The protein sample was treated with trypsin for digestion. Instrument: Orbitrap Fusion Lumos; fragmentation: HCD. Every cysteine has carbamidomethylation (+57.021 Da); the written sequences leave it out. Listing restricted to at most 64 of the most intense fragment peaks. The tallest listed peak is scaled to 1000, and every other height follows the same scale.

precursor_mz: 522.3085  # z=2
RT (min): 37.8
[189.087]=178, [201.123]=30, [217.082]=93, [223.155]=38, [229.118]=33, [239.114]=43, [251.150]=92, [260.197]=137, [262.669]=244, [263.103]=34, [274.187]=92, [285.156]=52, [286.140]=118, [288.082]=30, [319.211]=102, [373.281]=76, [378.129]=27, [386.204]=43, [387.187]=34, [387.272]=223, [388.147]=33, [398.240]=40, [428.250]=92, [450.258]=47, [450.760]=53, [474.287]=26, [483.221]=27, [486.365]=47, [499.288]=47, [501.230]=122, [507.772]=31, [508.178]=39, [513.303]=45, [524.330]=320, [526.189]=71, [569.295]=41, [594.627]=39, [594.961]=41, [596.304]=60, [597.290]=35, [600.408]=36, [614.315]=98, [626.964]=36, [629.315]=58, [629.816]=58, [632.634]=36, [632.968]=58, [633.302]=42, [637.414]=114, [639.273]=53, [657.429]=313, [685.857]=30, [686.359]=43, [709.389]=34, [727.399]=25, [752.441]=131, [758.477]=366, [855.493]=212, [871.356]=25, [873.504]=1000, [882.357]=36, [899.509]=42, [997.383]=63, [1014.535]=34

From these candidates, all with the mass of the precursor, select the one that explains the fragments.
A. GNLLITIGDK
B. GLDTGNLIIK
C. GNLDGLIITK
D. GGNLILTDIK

Candidate B, GLDTGNLIIK. Matching the b and y ions to the spectrum gives 2 for A, 9 for B, 1 for C and 1 for D.

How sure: 99%
Explained peaks:
mz,ion
189.087,internal DT-CO
201.123,internal LD-CO
217.082,internal DT
229.118,internal LD
260.197,y2
285.156,internal GNL
286.140,b3
373.281,y3
386.204,internal TGNL
387.187,b4
388.147,internal DTGN
398.240,internal GNLI
428.250,y8-H2O++
486.365,y4
513.303,p-H2O++
600.408,y5
657.429,y6
758.477,y7
855.493,y8-H2O
873.504,y8